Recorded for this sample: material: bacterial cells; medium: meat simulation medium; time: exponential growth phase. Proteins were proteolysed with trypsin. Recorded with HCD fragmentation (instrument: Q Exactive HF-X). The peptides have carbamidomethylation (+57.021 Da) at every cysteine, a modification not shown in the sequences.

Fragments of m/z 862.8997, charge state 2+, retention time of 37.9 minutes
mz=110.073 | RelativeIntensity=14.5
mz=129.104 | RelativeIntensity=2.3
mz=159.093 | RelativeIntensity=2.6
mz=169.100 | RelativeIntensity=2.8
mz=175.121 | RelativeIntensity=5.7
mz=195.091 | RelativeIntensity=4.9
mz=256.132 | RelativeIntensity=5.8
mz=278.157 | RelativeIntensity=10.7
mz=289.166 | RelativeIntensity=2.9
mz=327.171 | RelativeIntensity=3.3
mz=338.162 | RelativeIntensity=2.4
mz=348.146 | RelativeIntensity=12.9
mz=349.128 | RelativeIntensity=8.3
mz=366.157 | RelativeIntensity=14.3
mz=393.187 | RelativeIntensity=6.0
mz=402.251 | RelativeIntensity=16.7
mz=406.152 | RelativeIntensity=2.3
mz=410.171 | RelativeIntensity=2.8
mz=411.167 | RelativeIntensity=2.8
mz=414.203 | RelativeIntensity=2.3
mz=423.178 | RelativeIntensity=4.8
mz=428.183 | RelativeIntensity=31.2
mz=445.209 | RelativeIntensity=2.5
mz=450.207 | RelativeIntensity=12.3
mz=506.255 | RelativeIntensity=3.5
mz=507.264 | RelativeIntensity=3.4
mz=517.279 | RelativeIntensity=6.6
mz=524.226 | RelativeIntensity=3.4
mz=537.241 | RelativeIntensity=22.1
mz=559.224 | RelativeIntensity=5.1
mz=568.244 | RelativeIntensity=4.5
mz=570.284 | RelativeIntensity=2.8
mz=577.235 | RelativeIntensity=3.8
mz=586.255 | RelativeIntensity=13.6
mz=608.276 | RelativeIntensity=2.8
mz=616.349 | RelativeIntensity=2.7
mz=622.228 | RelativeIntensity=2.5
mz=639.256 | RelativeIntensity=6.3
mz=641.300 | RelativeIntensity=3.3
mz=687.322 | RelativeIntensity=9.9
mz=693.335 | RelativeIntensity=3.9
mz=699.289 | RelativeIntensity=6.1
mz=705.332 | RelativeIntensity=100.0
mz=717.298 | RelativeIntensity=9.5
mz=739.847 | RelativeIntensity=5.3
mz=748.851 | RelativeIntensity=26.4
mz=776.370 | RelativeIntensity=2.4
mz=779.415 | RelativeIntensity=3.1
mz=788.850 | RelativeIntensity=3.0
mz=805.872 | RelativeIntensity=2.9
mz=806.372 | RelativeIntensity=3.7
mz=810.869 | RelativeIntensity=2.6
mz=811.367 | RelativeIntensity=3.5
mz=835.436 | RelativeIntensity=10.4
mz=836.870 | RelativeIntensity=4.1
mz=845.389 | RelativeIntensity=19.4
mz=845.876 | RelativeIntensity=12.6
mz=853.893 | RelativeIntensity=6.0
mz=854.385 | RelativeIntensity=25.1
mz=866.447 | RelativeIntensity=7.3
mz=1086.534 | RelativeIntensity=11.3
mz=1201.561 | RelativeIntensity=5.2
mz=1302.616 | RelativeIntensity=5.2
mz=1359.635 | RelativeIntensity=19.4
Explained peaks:
* 110.073 = imm H
* 175.121 = y1
* 289.166 = y2
* 338.162 = a3
* 348.146 = b3-H2O
* 349.128 = b3-NH3
* 366.157 = b3
* 402.251 = y3
* 406.152 = b4-NH3
* 411.167 = int. HGTD
* 423.178 = b4
* 506.255 = y8-H2O^2
* 517.279 = y4
* 524.226 = b5
* 616.349 = y5
* 622.228 = b6-NH3
* 639.256 = b6
* 739.847 = y13-H2O^2
* 748.851 = y13^2
* 779.415 = y6
* 805.872 = y14^2
* 806.372 = y14^2 iso1
* 853.893 = precursor-H2O^2
* 854.385 = precursor-NH3^2
* 866.447 = y7
* 1086.534 = y9
* 1201.561 = y10
* 1302.616 = y11
* 1359.635 = y12
Hits: {"NNHGTDGYSYVDLNR": "99%"}
Modifications: none; Elemental formula: C72H105N23O27; Calculated mass: 1723.7550 Da; Share of listed intensity explained: 41%; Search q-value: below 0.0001; Organism: Carnobacterium divergens; Measured neutral mass: 1723.785 Da